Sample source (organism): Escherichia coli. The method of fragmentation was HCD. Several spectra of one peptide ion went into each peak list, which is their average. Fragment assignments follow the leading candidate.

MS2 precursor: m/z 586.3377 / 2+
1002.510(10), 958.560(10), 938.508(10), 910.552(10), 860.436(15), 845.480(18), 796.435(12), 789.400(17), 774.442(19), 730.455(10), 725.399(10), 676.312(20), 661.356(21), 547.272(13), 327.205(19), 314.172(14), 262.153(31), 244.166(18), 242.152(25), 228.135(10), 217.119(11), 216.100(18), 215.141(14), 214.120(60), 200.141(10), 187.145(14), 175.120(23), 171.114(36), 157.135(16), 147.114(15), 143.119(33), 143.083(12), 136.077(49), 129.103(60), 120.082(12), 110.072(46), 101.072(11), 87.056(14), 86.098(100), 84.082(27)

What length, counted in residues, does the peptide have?
Peptide length = 12 residues.

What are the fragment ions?
147.114 [y1]; 244.166 [y2]; 661.356 [y7]; 774.442 [y8]; 845.480 [y9]; 958.560 [y10]; 214.120 [b2]; 327.205 [b3]; 129.103 [y1-H2O]; 216.100 [int(AGS)]; 84.082 [Imm-K-NH3]; 86.098 [Imm-L/I]; 87.056 [Imm-N]

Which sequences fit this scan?
VNLAITAGSTPK
Confidence: confident, 99%
Also possible: none found

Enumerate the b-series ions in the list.
b2 and b3.

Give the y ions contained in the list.
y1, y2, y7, y8, y9 and y10.